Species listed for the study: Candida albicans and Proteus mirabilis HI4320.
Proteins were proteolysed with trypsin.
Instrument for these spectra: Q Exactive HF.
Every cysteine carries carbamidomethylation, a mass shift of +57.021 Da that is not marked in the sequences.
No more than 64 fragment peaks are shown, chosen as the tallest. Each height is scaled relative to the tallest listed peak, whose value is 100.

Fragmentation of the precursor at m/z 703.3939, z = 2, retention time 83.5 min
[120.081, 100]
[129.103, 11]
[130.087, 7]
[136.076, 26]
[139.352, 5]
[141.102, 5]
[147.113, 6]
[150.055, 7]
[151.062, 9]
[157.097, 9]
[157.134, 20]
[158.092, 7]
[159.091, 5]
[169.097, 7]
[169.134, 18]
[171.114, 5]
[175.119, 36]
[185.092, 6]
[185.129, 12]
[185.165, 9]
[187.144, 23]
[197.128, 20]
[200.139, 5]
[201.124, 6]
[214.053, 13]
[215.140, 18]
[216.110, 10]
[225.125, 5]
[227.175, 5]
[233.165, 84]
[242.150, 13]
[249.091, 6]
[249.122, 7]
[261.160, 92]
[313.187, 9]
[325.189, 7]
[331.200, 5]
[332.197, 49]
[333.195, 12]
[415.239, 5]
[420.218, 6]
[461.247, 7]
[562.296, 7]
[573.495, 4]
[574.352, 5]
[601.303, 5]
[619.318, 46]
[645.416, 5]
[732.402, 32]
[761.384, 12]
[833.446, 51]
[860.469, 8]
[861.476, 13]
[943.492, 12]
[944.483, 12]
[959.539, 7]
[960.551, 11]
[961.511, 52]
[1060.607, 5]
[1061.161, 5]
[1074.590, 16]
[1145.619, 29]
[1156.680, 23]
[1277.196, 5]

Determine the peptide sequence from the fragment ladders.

Converting the precursor at m/z 703.3939 (2+) to neutral mass gives 1404.773 Da.

y ladder, starting at 19.018 for water plus a proton, read from the C-terminus:
y1 175.119: +156.101 = R
y 461.247: +286.128 = residues left unassigned
y 562.296: +101.049 = T
y 619.318: +57.022 = G
y 732.402: +113.084 = L/I
y 833.446: +101.044 = T
y 961.511: +128.065 = Q
y 1074.590: +113.079 = L/I
y 1145.619: +71.029 = A
MH+ minus the last y ion: 260.16 = a gap, perhaps F + L/I

b series, reading in from the N-terminus, initial value a proton (1.007):
b2 261.160: +260.153 = a gap, perhaps F + L/I
b3 332.197: +71.037 = A

So far the sequence reads <gap 260.153>ALQTLGT<gap 286.128>R, with masses in place of the unread parts. Each L may be isoleucine.

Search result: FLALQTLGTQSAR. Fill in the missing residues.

Gap 260.153 -> FL (260.152)
Gap 286.128 -> QSA (286.128)
The peptide's calculated mass is 1404.773 Da.

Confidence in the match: 0.99
Peak assignments: 120.081 -> immonium F, 261.160 -> b2, 233.165 -> a2, 961.511 -> y9, 833.446 -> y8, 332.197 -> b3, 619.318 -> y6, 175.119 -> y1, 732.402 -> y7, 1145.619 -> y11, 187.144 -> internal TL-CO, 197.128 -> internal TL-H2O, 157.134 -> internal LA-CO, 215.140 -> internal TL, 1074.590 -> y10, 242.150 -> internal LQ, 944.483 -> y9-NH3, 185.129 -> internal LA, 943.492 -> y9-H2O, 313.187 -> internal ALQ, 562.296 -> y5, 158.092 -> y1-NH3, 461.247 -> y4, 601.303 -> y6-H2O, 171.114 -> internal LG